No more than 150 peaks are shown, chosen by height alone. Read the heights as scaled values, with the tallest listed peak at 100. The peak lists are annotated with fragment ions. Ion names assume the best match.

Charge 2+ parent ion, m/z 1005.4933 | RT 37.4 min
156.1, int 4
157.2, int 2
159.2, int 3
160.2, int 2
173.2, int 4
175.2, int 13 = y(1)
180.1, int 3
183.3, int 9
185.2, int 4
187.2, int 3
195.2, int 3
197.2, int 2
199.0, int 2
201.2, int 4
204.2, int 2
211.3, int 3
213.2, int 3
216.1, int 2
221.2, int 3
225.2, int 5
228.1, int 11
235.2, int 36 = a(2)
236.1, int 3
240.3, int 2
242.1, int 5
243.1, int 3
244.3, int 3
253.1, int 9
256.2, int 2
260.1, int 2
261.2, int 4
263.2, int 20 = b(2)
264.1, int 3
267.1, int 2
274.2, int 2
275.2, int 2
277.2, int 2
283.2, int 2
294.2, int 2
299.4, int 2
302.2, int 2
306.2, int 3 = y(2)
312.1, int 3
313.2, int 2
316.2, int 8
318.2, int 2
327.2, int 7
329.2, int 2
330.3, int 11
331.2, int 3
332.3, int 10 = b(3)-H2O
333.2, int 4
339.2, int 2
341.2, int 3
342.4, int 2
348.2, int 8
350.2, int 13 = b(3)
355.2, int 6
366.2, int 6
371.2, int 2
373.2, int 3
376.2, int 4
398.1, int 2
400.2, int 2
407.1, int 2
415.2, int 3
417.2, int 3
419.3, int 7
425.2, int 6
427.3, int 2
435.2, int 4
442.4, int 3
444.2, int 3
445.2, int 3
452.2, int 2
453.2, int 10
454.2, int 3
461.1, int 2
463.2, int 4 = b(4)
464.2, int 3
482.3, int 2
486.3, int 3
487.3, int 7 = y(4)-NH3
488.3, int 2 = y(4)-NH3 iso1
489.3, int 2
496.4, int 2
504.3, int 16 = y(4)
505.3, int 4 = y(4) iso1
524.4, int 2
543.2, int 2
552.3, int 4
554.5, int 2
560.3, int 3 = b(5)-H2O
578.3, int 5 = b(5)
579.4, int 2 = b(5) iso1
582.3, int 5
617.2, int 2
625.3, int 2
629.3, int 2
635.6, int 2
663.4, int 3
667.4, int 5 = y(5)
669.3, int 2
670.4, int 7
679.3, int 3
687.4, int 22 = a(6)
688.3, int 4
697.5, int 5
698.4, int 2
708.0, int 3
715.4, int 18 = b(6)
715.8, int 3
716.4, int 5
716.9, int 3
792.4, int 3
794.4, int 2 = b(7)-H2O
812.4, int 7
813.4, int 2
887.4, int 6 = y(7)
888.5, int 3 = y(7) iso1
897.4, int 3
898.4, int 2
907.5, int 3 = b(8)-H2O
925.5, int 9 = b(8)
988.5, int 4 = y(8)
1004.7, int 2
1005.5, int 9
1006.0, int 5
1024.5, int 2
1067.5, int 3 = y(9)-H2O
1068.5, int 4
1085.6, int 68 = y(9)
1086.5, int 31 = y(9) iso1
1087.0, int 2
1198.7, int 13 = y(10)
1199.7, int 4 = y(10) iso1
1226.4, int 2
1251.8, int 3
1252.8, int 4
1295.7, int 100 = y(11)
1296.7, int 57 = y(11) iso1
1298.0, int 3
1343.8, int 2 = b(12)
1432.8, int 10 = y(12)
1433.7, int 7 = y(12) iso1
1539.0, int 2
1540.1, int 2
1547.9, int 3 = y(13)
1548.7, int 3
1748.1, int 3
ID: YVSLDHPIPTGYYPTMR
How sure: almost certain
Also possible: nothing close
PTMs: none
Molecular formula: C93H136N22O26S
Share of listed intensity explained: 56%
Protein's organism: Apis mellifera
Precursor neutral mass: 2008.972 Da
Peptide ends: one end was not made by the enzyme
Residues whose order the peaks leave open: Y1-V2, G11-Y12, P14-T15

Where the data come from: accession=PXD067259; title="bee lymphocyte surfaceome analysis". The sample was sourced from Apis mellifera. Recorded for this sample: material: hemocytes; extract: cell-surface tryptic shaving peptides. The proteins underwent trypsin digestion. The instrument in this experiment was Orbitrap Exploris 240; ions were fragmented by HCD. Fragment m/z values are accurate only to about 0.5.